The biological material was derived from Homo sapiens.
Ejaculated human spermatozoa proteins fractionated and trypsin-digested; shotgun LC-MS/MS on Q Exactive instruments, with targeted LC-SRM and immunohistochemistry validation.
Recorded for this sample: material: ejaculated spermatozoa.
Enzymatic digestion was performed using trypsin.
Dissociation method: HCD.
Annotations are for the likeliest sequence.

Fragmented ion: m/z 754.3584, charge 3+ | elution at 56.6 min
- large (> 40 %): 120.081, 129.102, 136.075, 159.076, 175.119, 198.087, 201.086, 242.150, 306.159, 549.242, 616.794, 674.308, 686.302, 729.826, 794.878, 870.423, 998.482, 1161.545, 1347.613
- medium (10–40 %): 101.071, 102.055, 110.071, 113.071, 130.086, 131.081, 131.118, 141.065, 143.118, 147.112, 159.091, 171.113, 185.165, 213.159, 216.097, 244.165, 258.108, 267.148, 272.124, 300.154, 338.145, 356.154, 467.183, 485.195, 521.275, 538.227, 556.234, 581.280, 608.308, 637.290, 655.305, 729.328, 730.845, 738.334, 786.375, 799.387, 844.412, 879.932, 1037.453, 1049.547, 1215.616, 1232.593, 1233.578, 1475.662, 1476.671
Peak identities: y1 +R at 175.119 | y2 +M at 306.159 | y4 +NE at 549.242 | y5 +H at 686.302 | y6 +I at 799.387 | y7 +A at 870.423 | y8 +Q at 998.482 | y9 +Y at 1161.545 | y9++ at 581.280 | y10++ +A at 616.794 | y11 +N(+0.98) at 1347.613 | y11++ at 674.308 | y12 +Q at 1475.662 | y12++ at 738.334 | y13++ +L at 794.878 | y14++ +V at 844.412 | y15++ +A at 879.932 | b2 +GT at 159.076 | b3 +G at 216.097 | y12-H2O++ at 729.328 | y12-NH3++ at 729.826 | b2-H2O at 141.065 | b3-H2O at 198.087 | b5-H2O at 356.154 | b6-H2O at 485.195 | b7-H2O at 556.234 | b8-H2O at 655.305 | a2 at 131.081 | int. AV-CO at 143.118 | int. AV at 171.113 | int. VL-CO at 185.165 | int. AE at 201.086 | int. VL at 213.159 | int. LQ at 242.150 | int. AEA at 272.124 | int. EAV at 300.154 | immonium Q at 101.071 | immonium E at 102.055 | immonium H at 110.071 | immonium Y at 136.075 | y12 isotope at 1476.671
Leading candidate: GTGSAEAVLQN(+0.98)AYQAIHNEMR (prob. 0.99)
Calculated mass: 2260.0542 Da
Backbone bonds with an ion: 16 of 20
Species: Homo sapiens
Observed mass: 2260.053 Da